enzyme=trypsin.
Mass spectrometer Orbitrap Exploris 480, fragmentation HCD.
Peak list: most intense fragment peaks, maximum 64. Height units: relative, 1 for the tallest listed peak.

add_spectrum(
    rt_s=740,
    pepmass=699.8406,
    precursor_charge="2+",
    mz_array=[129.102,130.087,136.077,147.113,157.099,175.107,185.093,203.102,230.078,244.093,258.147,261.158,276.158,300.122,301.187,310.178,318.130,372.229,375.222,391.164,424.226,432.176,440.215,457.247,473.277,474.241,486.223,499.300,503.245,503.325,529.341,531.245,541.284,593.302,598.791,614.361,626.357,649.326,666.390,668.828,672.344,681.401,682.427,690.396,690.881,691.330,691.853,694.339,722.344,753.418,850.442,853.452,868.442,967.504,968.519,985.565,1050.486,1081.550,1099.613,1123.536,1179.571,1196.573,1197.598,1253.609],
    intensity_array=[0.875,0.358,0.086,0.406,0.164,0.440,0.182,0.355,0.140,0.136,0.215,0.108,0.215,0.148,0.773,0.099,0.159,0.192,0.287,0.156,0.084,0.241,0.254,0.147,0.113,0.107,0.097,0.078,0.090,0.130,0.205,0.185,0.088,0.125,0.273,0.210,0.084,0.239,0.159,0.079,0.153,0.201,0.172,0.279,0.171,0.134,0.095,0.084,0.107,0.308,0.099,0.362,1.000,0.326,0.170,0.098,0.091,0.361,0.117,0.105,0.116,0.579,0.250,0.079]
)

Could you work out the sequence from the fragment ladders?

For the precursor at m/z 699.8406 in charge state 2+, the neutral mass is 1397.667 Da.

y series read C-terminus first; origin at water plus a proton (19.018):
y1 147.113: +128.095 = K
y2 276.158: +129.045 = E
y3 375.222: +99.064 = V
y4 503.325: +128.103 = K
y5 666.390: +163.065 = Y
y6 753.418: +87.028 = S
y7 868.442: +115.024 = D
y8 967.504: +99.062 = V
y9 1081.550: +114.046 = N
y10 1196.573: +115.023 = D
Intact peptide (MH+) less the final y ion: 202.10 = a gap consistent with T + T

b series, reading in from the N-terminus, initial value a proton (1.007):
b2 203.102: +202.095 = a gap that fits A + M, or C + V, or T + T (order open)
b3 318.130: +115.028 = D
b4 432.176: +114.046 = N
b5 531.245: +99.069 = V
b? 1123.536: +592.291 = an unassigned stretch
Between the last b ion and the whole peptide (MH+ - H2O): 257.13 = a gap that fits A + W, or E + K (order open)

These steps get as far as {202.095}DNVDSYKVEK, leaving the gaps open.

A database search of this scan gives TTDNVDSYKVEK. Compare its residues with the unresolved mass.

TT accounts for the 202.095 gap (calc. 202.095).
The whole peptide comes to 1397.667 Da, against 1397.667 measured.

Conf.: almost certain
Peak labels:
- y1-H2O, 129.10
- y1-NH3, 130.09
- Y immonium, 136.08
- y1, 147.11
- a2, 175.11
- b2-H2O, 185.09
- b2, 203.10
- int(DN), 230.08
- y2-H2O, 258.15
- y2, 276.16
- b3-H2O, 300.12
- b3, 318.13
- y3, 375.22
- b4, 432.18
- a5, 503.25
- y4, 503.33
- b5, 531.25
- y9^2, 541.28
- y10^2, 598.79
- y11^2, 649.33
- y5, 666.39
- precursor-NH3^2, 691.33
- y6, 753.42
- y7-H2O, 850.44
- y7, 868.44
- y8, 967.50
- y9, 1081.55
- b10, 1123.54
- y10-NH3, 1179.57
- y10, 1196.57